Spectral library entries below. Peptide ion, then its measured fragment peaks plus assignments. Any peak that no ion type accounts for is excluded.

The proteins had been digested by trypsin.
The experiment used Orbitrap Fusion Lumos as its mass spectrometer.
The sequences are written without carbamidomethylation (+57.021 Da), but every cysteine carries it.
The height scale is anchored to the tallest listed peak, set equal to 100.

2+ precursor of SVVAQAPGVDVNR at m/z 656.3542
```
(143.118 2) internal VA-CO
(159.113 16) a2+
(171.113 4) internal VA
(172.108 1) internal AQ-CO
(175.119 4) y1+
(187.107 28) b2+
(200.102 10) internal AQ
(254.149 1) internal PGV
(268.165 3) b3-H2O+
(271.139 4) internal AQA
(286.175 20) b3+
(289.161 1) y2+
(299.171 10) internal VAQ
(329.216 1) a4+
(339.202 4) b4-H2O+
(357.212 9) b4+
(368.192 3) internal AQAP
(369.176 4) internal PGVD
(370.207 4) internal VAQA
(378.703 8) y7++
(388.229 11) y3+
(414.222 1) y8++
(467.259 3) b5-H2O+
(468.245 2) b5-NH3+
(485.270 2) b5+
(503.257 4) y4+
(538.299 3) b6-H2O+
(556.308 3) b6+
(602.325 2) y5+
(659.344 5) y6+
(739.372 5) y7-NH3+
(756.398 100) y7+
(810.415 2) y8-NH3+
(827.435 35) y8+
(937.488 3) y9-H2O+
(938.470 9) y9-NH3+
(955.492 15) y9+
(1009.501 1) y10-NH3+
(1026.530 25) y10+
(1125.598 6) y11+
```
Match probability: 0.99

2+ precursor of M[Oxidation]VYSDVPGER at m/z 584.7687
```
(136.075 18) immonium Y
(175.118 13) y1+
(183.113 3) b2-CH4SO+
(219.115 100) a2+
(247.110 30) b2+
(346.175 9) b3-CH4SO+
(366.128 3) internal YSD
(410.173 15) b3+
(441.207 12) y4-NH3+
(458.234 46) y4+
(557.302 60) y5+
(672.330 14) y6+
(759.361 47) y7+
(922.423 93) y8+
(1021.494 8) y9+
```
Match probability: 0.99